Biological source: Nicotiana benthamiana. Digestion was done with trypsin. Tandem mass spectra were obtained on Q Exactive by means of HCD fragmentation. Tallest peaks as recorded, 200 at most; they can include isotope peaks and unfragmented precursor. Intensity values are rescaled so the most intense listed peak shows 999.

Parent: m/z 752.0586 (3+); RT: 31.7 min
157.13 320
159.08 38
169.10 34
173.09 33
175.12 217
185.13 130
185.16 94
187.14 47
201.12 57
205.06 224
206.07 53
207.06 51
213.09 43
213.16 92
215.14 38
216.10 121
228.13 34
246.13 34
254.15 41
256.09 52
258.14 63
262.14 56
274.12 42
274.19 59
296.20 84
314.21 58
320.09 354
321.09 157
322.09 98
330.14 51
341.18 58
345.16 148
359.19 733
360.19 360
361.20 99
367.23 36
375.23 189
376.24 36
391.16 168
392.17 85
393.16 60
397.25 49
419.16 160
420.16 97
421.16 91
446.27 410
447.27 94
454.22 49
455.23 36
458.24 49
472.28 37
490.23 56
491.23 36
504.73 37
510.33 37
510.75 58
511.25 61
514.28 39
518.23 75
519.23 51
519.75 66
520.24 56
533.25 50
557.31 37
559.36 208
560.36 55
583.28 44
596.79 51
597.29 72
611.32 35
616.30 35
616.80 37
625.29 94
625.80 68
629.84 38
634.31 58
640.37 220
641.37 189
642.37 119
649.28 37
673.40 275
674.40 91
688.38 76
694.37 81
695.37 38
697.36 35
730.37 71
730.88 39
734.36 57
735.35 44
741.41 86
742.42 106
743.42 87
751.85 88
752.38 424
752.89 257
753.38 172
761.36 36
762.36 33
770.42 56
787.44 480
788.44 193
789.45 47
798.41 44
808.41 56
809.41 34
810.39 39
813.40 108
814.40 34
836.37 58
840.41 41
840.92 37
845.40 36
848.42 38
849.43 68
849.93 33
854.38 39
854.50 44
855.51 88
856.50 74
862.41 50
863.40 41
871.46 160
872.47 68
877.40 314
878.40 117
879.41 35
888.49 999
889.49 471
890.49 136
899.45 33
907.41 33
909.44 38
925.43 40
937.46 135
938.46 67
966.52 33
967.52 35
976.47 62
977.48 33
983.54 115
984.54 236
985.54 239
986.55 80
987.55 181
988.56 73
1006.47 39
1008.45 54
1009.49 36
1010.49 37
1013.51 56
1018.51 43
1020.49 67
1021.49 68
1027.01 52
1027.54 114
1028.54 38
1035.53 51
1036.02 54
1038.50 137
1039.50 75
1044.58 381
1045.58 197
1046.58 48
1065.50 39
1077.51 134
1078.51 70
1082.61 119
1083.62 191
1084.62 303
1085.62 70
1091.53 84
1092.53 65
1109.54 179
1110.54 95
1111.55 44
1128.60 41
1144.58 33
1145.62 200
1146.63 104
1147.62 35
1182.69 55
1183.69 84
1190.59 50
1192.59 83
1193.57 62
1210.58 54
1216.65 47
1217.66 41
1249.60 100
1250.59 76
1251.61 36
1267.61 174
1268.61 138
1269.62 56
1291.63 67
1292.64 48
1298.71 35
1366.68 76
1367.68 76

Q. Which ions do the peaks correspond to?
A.
888.49,y_8
359.19,internal TGVT
787.44,y_7
889.49,y_8 iso1
446.27,y_4
1044.58,y_10
360.19,internal TGVT iso1
157.13,a_2
673.40,y_6
175.12,y_1
559.36,y_5
1145.62,y_11
1045.58,y_10 iso1
788.44,y_7 iso1
375.23,y_3
987.55,y_9
1109.54,b_10
1267.61,b_12
871.46,y_8-NH3
345.16,b_3
1268.61,b_12 iso1
1038.50,b_9
890.49,y_8 iso2
937.46,b_8
185.13,b_2
216.10,internal TN
1027.54,y_10-NH3
1146.63,y_11 iso1
1249.60,b_12-H2O
361.20,internal TGVT iso2
1110.54,b_10 iso1
447.27,y_4 iso1
185.16,internal IV-CO
213.16,internal IV
674.40,y_6 iso1
1091.53,b_10-H2O
1192.59,b_11-H2O
694.37,b_6
1250.59,b_12-H2O iso1
1367.68,b_13 iso1
1366.68,b_13
1039.50,b_9 iso1
988.56,y_9 iso1
597.29,b_11-NH3++
849.43,y_16++
1021.49,b_9-NH3
872.47,y_8-NH3 iso1
938.46,b_8 iso1
1020.49,b_9-H2O
519.75,b_9++
1092.53,b_10-H2O iso1
258.14,internal TGV
511.25,b_9-H2O++ iso1
274.19,y_2
634.31,b_12++
510.75,b_9-H2O++
734.36,b_14++
201.12,internal VT
808.41,b_7
770.42,y_7-NH3
1269.62,b_12 iso2
560.36,y_5 iso1
1210.58,b_11
1027.01,y_19-NH3++
330.14,internal TNN
1035.53,y_19++
596.79,b_11-H2O++
458.24,b_4
1046.58,y_10 iso2
789.45,y_7 iso2
1216.65,y_12
1111.55,b_10 iso2
274.12,internal IC[Carbamidomethyl]
1128.60,y_11-NH3
1217.66,y_12 iso1
514.28,y_10-NH3++
1028.54,y_10-NH3 iso1
695.37,b_6 iso1
159.08,internal TG
557.31,b_5
376.24,y_3 iso1
1147.62,y_11 iso2
228.13,internal NL
246.13,internal IC[Carbamidomethyl]-CO
173.09,internal TA
849.93,y_16++ iso1

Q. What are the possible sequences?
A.
1. AIC[Carbamidomethyl]IVHNETATGVTNNLATVR	near certain

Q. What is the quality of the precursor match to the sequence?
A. Error in ppm: +0.2 (calculated m/z 752.0585).

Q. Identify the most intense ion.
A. Peak m/z 888.49 -> y_8: the last 8 residues (TNNLATVR), charge 1+.

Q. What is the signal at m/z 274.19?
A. The ion at m/z 274.19 is y_2, corresponding to the last 2 residues (VR), charge 1+.

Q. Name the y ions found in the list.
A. y1, y2, y3, y4, y5, y6, y7, y8, y9, y10, y11, y12, y16 and y19.